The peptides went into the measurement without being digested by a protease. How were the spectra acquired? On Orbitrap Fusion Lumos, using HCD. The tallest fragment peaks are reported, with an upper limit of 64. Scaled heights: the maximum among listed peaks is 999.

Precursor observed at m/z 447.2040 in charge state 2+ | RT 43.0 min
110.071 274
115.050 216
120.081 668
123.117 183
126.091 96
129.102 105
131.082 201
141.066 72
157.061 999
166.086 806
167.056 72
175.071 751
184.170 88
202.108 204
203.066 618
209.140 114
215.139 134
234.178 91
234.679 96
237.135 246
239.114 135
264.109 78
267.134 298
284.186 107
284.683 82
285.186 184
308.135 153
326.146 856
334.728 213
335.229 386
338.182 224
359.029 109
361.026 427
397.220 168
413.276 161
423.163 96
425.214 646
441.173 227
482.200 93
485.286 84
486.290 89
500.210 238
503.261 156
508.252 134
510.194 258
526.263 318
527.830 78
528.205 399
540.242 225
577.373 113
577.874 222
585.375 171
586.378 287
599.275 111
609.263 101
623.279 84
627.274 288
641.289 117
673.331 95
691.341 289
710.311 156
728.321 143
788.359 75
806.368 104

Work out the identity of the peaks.
166.09: y1+
267.13: y2+
503.26: y4+
691.34: y6+
806.37: y7+
203.07: b2+
528.21: b5+
627.27: b6+
728.32: b7+
673.33: y6-H2O+
788.36: y7-H2O+
510.19: b5-H2O+
609.26: b6-H2O+
710.31: b7-H2O+
175.07: a2+
500.21: a5+
599.28: a6+
308.14: internal-STH-H2O
326.15: internal-STH
338.18: internal-THV
425.21: internal-STHV
441.17: internal-DSTH
110.07: imm(H)
120.08: imm(F)

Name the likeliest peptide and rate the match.
- SDSTHVTF (0.99)

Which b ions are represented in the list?
b2, b5, b6 and b7.

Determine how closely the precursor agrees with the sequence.
Theoretical m/z 447.2036; mass error +0.9 ppm.

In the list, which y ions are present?
y1, y2, y4, y6 and y7.